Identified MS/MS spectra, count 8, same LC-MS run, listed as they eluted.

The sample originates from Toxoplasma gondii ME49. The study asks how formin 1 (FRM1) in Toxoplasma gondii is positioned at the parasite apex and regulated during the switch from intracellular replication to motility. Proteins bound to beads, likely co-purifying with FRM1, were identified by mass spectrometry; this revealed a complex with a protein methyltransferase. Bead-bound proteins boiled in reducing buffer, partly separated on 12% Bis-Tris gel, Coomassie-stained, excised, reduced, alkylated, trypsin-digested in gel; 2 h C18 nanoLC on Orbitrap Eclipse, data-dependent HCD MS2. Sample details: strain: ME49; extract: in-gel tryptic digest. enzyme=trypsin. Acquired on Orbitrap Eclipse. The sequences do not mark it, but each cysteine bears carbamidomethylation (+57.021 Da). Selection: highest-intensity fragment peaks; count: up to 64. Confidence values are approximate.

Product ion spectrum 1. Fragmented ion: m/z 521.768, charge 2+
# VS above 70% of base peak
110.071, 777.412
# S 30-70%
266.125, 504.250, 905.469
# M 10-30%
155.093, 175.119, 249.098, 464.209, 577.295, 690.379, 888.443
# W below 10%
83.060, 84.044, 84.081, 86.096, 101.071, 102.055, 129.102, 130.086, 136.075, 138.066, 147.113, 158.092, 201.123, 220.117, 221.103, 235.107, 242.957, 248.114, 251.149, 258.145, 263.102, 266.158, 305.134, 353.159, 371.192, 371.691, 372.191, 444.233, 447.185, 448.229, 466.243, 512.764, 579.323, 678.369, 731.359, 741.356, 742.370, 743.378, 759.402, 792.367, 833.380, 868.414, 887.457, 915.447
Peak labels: y1+ +R (175.119), y4+ +SSD (464.209), y5+ +L (577.295), y6+ +L (690.379), y7+ +S (777.412), y8+ +Q (905.469), b2+ +HQ (266.125), b3+ +S (353.159), b4+ +L (466.243), b5+ +L (579.323), b8+ +SSD (868.414), y1-NH3+ (158.092), y4-NH3+ (447.185), y7-H2O+ (759.402), y8-H2O+ (887.457), y8-NH3+ (888.443), y8-H2O++ (444.233), b2-H2O+ (248.114), b2-NH3+ (249.098), b4-H2O+ (448.229), parent-H2O++ (512.764), int. SL (201.123), Q-NH3 immonium (84.044), L/I immonium (86.096), Q immonium (101.071), H immonium (110.071)
Plausible peptides:
* HQSLLSSDR - near certain
Theoretical neutral mass: 1041.5203 Da | Intensity explained: 76% | Bond coverage: 6 of 8

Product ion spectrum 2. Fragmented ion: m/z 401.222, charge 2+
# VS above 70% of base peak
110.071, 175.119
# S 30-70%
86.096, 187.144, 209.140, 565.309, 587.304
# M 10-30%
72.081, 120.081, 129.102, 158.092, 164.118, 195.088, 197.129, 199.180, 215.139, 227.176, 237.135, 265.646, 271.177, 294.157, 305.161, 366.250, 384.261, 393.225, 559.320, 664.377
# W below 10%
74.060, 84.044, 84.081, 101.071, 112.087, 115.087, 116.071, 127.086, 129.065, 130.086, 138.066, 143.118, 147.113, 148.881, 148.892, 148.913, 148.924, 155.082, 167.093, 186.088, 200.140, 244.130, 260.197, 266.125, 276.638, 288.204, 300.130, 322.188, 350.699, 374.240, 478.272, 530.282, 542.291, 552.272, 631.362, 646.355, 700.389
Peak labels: y1+ +R (175.119), y2+ +F (322.188), y3+ +A (393.225), y4+ +H (530.282), y4++ (265.646), y5+ +G (587.304), y5++ (294.157), y6+ +L (700.389), y6++ (350.699), b2+ +TL (215.139), y1-NH3+ (158.092), y2-NH3+ (305.161), b2-H2O+ (197.129), a1+ (74.060), a2+ (187.144), int. GH-CO (167.093), int. GH (195.088), int. GHA (266.125), L/I immonium (86.096), H immonium (110.071), R-NH3 immonium (112.087), F immonium (120.081)
Plausible peptides:
* TLGHAFR - near certain
Theoretical neutral mass: 800.4293 Da | Intensity explained: 56% | Bond coverage: 6 of 6

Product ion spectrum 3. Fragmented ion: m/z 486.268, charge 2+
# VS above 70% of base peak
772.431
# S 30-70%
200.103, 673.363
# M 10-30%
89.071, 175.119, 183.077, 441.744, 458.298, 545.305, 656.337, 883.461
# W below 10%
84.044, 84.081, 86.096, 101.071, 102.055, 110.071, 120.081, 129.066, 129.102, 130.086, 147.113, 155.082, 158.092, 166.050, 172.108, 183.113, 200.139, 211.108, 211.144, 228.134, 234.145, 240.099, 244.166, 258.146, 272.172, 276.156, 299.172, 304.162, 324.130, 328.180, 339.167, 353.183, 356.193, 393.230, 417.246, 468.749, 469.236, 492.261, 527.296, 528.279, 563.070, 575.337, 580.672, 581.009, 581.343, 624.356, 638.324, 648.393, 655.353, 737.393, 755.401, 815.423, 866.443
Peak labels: y1+ +R (175.119), y2+ +E (304.162), y3+ +L (417.246), y4+ +Q (545.305), y5+ +Q (673.363), y6+ +V (772.431), b2+ +AQ (200.103), b3+ +V (299.172), y1-NH3+ (158.092), y4-H2O+ (527.296), y4-NH3+ (528.279), y5-H2O+ (655.353), y5-NH3+ (656.337), y5-H2O++ (328.180), y6-NH3+ (755.401), y7-NH3+ (883.461), y7-H2O++ (441.744), b2-NH3+ (183.077), a2+ (172.108), int. QV-CO (200.139), int. QV (228.134), int. QVQ (356.193), E-H2O immonium (84.044), L/I immonium (86.096), Q immonium (101.071), E immonium (102.055)
Plausible peptides:
* AQVQQLER - near certain
Theoretical neutral mass: 970.5196 Da | Intensity explained: 72% | Bond coverage: 6 of 7

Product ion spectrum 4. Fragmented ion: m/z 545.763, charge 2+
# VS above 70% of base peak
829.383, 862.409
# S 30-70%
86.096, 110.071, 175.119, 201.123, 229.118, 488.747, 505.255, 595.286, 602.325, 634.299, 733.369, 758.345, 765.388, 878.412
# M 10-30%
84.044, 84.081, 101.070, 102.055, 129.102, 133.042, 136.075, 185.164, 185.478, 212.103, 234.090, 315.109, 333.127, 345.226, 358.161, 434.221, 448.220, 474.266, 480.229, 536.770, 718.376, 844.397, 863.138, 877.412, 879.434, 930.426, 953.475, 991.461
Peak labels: y1+ +R (175.119), y3+ +VC (434.221), y4+ +A (505.255), y5+ +E (634.299), y6+ +V (733.369), y7+ +E (862.409), y8+ +E (991.461), b2+ +VE (229.118), b3+ +E (358.161), y7-H2O+ (844.397), a2+ (201.123), E-H2O immonium (84.044), E immonium (102.055), C(cam) immonium (133.042)
Plausible peptides:
* VEEVEAVCR - near certain
Theoretical neutral mass: 1089.5125 Da | Intensity explained: 40% | Bond coverage: 7 of 8

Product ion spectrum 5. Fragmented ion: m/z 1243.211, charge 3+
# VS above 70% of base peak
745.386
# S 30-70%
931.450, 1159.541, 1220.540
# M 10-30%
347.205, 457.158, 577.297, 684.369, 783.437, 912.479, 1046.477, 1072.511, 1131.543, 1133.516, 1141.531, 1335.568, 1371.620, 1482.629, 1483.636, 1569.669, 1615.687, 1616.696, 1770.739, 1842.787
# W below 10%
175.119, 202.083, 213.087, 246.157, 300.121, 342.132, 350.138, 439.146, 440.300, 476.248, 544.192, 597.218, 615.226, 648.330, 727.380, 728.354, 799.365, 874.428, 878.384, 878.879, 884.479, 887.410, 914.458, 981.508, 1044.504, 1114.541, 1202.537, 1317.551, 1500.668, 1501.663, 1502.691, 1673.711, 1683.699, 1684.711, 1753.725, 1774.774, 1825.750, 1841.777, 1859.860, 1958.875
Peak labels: y1+ +R (175.119), y2+ +A (246.157), y3+ +T (347.205), y4+ +E (476.248), y5+ +T (577.297), y6+ +A (648.330), y7+ +P (745.386), y8+ +E (874.428), y9+ +G (931.450), y10+ +D (1046.477), y11+ +S (1133.516), y12+ +S (1220.540), y13+ +D (1335.568), y14+ +F (1482.629), y15+ +S (1569.669), y16+ +N (1683.699), y17+ +S (1770.739), y18+ +A (1841.777), b4+ (440.300), b6+ +ED (684.369), b7+ +V (783.437), b8+ +E (912.479), b9+ +C (1072.511), b10+ +S (1159.541), b12+ +PD (1371.620), b13+ +E (1500.668), b14+ +D (1615.687), y7-H2O+ (727.380), y7-NH3+ (728.354), y12-H2O+ (1202.537), y13-H2O+ (1317.551), y17-NH3+ (1753.725), b10-H2O+ (1141.531), b13-NH3+ (1483.636), b16-H2O++ (878.384), b16-NH3++ (878.879), a10+ (1131.543), int. SN (202.083), int. PD (213.087), int. SPD (300.121), int. PDE (342.132), int. SFD (350.138), int. PDED (457.158), int. PDEDGT (615.226), b13+ iso1 (1501.663), b14+ iso1 (1616.696), y16+ iso1 (1684.711), y18+ iso1 (1842.787)
Plausible peptides:
* LGLREDVECSPDEDGTLASNSFDSSDGEPATETAR - near certain
Theoretical neutral mass: 3726.6075 Da | Intensity explained: 90% | Bond coverage: 27 of 34

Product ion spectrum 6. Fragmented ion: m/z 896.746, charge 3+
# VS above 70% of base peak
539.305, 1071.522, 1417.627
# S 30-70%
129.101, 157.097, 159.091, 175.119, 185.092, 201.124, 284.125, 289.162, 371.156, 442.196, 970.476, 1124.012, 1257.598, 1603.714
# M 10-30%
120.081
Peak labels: y1+ +R (175.119), y2+ +N (289.162), y4+ +HI (539.305), y8+ (970.476), y9+ +T (1071.522), y10+ +W (1257.598), y11+ +C (1417.627), y13+ +SV (1603.714), y19++ (1124.012), b2+ +SP (185.092), b4+ +AD (371.156), b5+ +A (442.196), a2+ (157.097), int. LS (201.124), int. PAD (284.125), W immonium (159.091)
Plausible peptides:
* SPADAPLSSVCSVCWTSTQDHINR - very likely
Theoretical neutral mass: 2687.2068 Da | Intensity explained: 93% | Bond coverage: 11 of 23

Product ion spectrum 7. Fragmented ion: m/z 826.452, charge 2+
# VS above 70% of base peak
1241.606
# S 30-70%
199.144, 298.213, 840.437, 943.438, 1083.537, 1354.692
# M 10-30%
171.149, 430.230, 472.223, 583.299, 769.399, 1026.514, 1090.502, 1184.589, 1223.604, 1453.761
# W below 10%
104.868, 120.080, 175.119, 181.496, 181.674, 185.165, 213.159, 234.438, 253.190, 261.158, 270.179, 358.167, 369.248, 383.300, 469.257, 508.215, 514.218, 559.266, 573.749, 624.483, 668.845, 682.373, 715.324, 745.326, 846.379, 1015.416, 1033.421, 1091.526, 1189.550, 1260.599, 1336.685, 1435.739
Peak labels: y1+ +R (175.119), y3+ +FF (469.257), y4+ +N (583.299), y5+ +V (682.373), y6+ +S (769.399), y7+ +A (840.437), y8+ +W (1026.514), y9+ +G (1083.537), y10+ +T (1184.589), y11+ +G (1241.606), y12+ +L (1354.692), y13+ +V (1453.761), b2+ +VV (199.144), b3+ +V (298.213), y11-H2O+ (1223.604), y12-H2O+ (1336.685), y12-H2O++ (668.845), y13-H2O+ (1435.739), a2+ (171.149), int. VL-CO (185.165), int. VL (213.159), int. VLG (270.179), int. VVLG (369.248), F immonium (120.080)
Plausible peptides:
* VVVLGTGWASVNFFR - near certain
Theoretical neutral mass: 1650.8882 Da | Intensity explained: 75% | Bond coverage: 12 of 14

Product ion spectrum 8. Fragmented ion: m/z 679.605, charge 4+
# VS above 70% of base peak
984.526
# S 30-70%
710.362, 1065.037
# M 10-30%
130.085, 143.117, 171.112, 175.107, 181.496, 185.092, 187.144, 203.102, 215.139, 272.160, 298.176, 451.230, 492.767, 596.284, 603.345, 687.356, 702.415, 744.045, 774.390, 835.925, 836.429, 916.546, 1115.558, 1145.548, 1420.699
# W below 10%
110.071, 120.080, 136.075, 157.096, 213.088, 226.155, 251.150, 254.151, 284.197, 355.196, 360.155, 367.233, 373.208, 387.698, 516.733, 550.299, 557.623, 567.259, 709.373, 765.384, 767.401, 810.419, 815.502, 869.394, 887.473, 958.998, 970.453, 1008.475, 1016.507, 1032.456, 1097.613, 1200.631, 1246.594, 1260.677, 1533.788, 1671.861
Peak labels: y3+ +FER (451.230), y4+ +V (550.299), y5+ +H (687.356), y6+ +S (774.390), y6++ (387.698), y7+ +L (887.473), y8+ +P (984.526), y8++ (492.767), y9+ +L (1097.613), y10+ +Y (1260.677), y11+ +C (1420.699), y12+ +I (1533.788), y12++ (767.401), y13++ +H (835.925), y13+++ (557.623), y15++ +FV (958.998), y16++ +D (1016.507), y17++ +P (1065.037), y17+++ (710.362), y18++ +T (1115.558), y18+++ (744.045), b2+ +TT (203.102), b4+ +LG (373.208), b2-H2O+ (185.092), b3-H2O+ (298.176), b4-H2O+ (355.196), a2+ (175.107), int. LG-CO (143.117), int. LG (171.112), int. TL-CO (187.144), int. PD (213.088), int. TL (215.139), int. HI (251.150), int. TLG-H2O (254.151), int. TLG (272.160), int. LGI (284.197), int. PDF (360.155), int. PDFVH (596.284), H immonium (110.071), F immonium (120.080), Y immonium (136.075), y13++ iso1 (836.429)
Plausible peptides:
* TTLGITPDFVHICYLPLSHVFER - near certain
Theoretical neutral mass: 2714.3890 Da | Intensity explained: 78% | Bond coverage: 17 of 22
Apparently also in the isolation window: LEHSGLQNELTLVLDSLR, 3+, precursor 679.70. Ions: y5+ (603.345), y6+ (702.415), b7+ (765.384), y7+ (815.502), y8+ (916.546), b9+ (1008.475)